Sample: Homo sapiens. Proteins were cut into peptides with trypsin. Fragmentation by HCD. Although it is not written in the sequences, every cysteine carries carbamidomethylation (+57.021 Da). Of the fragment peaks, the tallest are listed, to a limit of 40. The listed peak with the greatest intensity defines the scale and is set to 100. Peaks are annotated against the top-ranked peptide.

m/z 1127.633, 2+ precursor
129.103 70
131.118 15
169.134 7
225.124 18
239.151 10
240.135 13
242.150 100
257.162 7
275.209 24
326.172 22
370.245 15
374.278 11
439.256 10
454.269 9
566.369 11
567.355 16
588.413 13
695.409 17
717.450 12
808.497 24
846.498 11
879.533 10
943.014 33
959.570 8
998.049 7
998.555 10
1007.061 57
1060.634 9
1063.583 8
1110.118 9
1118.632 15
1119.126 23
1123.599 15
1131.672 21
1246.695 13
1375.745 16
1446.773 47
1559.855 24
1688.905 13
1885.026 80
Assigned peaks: [(129.103, "y1-H2O"), (225.124, "b2-NH3"), (242.150, "b2"), (257.162, "int QK"), (275.209, "y2"), (326.172, "int PVE"), (370.245, "b3"), (374.278, "y3"), (439.256, "int PVEI"), (454.269, "int KPVE"), (566.369, "b5"), (588.413, "y5"), (695.409, "b6"), (717.450, "y6"), (808.497, "b7"), (846.498, "y7"), (879.533, "b8"), (943.014, "y17^2+"), (959.570, "y8"), (998.049, "y18-H2O^2+"), (998.555, "y18-NH3^2+"), (1007.061, "y18^2+"), (1060.634, "y9"), (1118.632, "precursor-H2O^2+"), (1119.126, "precursor-NH3^2+"), (1123.599, "b10"), (1131.672, "y10"), (1246.695, "y11"), (1375.745, "y12"), (1446.773, "y13"), (1559.855, "y14"), (1688.905, "y15"), (1885.026, "y17")]
Candidate sequences:
1) LQKPVEIAEDATLEETLVKK (99%)
Modified residues: none
Intensity explained: 91%
Neutral mass: 2253.251 Da